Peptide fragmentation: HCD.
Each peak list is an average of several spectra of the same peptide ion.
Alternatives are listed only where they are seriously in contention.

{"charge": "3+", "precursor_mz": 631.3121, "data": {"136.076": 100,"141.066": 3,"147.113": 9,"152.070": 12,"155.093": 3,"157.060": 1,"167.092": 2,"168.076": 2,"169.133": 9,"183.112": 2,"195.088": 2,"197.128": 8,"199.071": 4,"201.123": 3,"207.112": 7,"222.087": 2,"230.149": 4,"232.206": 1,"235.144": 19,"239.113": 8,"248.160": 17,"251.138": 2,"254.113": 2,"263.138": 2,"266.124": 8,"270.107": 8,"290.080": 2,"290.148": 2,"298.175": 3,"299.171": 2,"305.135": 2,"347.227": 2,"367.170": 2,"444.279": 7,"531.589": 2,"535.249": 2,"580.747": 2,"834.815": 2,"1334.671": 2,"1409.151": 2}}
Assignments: {"y1 +K": 147.113, "y2 +T": 248.160, "y3 +V": 347.227, "y4 +P": 444.279, "b2 +VY": 263.138, "y2-H2O": 230.149, "a2": 235.144, "PV-CO internal": 169.133, "VT-H2O internal": 183.112, "PV internal": 197.128, "VT internal": 201.123, "C[Carbamidomethyl]E internal": 290.080, "PVT internal": 298.175, "QGL internal": 299.171, "immonium Y": 136.076}
Best candidate: VYAC[Carbamidomethyl]EVTH[Oxidation]QGLSSPVTK
Match confidence: probable, 90%
Modifications: carbamidomethylation on C4 and oxidation on H8
Chemical formula: C81H130N22O28S
Calculated monoisotopic mass: 1890.9146 Da
Share of listed intensity explained: 69%
Bonds covered: 5 of 16
Order taken from the database: V1-Y2, A3-S13